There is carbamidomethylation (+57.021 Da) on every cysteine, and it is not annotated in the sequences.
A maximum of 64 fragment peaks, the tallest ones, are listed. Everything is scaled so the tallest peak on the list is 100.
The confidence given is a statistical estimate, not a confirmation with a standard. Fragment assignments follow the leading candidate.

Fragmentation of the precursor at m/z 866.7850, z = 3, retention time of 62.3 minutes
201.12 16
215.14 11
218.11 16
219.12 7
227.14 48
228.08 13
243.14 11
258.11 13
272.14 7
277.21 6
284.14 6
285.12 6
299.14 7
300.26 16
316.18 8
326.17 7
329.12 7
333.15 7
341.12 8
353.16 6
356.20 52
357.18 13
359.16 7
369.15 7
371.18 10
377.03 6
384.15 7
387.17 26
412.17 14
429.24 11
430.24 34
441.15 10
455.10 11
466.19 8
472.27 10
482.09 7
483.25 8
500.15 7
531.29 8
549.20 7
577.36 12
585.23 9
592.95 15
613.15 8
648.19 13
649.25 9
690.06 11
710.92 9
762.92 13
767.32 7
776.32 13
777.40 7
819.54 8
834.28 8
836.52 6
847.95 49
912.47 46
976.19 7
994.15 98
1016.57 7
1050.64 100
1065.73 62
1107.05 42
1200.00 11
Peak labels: 201.12 [y2-NH3], 218.11 [y2], 227.14 [b2], 316.18 [y3-NH3], 333.15 [y3], 356.20 [b3], 357.18 [b3 isotope], 412.17 [y4-H2O], 429.24 [b8^2+], 430.24 [y4], 577.36 [y5], 710.92 [y19^3+], 1065.73 [y19^2+]
Proposed peptide: LIEIPGFSCVKPEGAFYLFPN[+0.9840]AK
Est. probability: 0.75
Other possibilities: something unlisted (confidence 0.25)

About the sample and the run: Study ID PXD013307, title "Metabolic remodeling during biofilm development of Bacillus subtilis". Species of origin: Bacillus subtilis subsp. subtilis NCIB 3610 = ATCC 6051 = DSM 10. Digested with trypsin. For these spectra the fragmentation method was HCD. MS2 resolution: low (0.5 m/z tolerance).